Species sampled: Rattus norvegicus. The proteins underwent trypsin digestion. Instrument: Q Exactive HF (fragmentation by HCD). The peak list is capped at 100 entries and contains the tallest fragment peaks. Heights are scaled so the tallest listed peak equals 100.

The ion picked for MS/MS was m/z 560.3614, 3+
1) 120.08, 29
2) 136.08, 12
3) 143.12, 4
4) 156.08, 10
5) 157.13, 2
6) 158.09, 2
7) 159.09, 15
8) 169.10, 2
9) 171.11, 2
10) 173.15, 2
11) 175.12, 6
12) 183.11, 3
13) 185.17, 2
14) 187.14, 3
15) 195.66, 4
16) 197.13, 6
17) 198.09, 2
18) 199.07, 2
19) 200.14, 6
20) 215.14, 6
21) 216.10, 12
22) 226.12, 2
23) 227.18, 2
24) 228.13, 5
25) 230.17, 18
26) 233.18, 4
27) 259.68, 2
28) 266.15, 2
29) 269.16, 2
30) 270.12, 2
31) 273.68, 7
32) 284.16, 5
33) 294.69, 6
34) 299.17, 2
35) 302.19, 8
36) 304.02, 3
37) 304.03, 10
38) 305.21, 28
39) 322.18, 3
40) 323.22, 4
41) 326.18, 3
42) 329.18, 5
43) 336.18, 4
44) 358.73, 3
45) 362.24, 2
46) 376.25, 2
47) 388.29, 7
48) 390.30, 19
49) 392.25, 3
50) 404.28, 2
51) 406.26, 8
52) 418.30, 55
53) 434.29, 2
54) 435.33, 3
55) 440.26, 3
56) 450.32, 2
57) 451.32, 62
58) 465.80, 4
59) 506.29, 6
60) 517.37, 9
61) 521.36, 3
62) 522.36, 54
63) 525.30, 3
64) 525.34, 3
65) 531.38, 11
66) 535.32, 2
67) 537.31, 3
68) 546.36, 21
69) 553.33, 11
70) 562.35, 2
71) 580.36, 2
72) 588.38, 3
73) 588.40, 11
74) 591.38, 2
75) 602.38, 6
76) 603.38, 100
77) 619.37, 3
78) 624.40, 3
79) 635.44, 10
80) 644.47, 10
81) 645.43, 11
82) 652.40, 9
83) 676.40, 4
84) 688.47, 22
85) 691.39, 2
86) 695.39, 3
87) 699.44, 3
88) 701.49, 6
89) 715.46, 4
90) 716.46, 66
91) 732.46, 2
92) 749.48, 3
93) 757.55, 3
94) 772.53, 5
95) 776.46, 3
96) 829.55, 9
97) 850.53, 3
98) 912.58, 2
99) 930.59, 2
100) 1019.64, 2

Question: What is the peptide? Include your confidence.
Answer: (tmtpro)-IQGLITNLAK(tmtpro) (0.99)

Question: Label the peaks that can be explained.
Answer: 451.32 y1 | 522.36 y2 | 635.44 y3 | 749.48 y4 | 850.53 y5 | 418.30 b1 | 546.36 b2 | 603.38 b3 | 716.46 b4 | 829.55 b5 | 930.59 b6 | 434.29 y1-NH3 | 732.46 y4-NH3 | 699.44 b4-NH3 | 912.58 b6-H2O | 390.30 a1 | 688.47 a4 | 143.12 GL-CO internal | 171.11 GL internal | 187.14 IT-CO internal | 197.13 IT-H2O internal | 198.09 TN-H2O internal | 200.14 NL-CO internal | 215.14 IT internal | 216.10 TN internal | 227.18 LI internal | 228.13 NL internal | 299.17 QGL internal | 329.18 ITN internal | 305.21 whole tag

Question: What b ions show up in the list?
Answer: b1, b2, b3, b4, b5 and b6.

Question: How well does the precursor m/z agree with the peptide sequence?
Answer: The calculated m/z comes out at 560.3619, for an error of -0.9 ppm.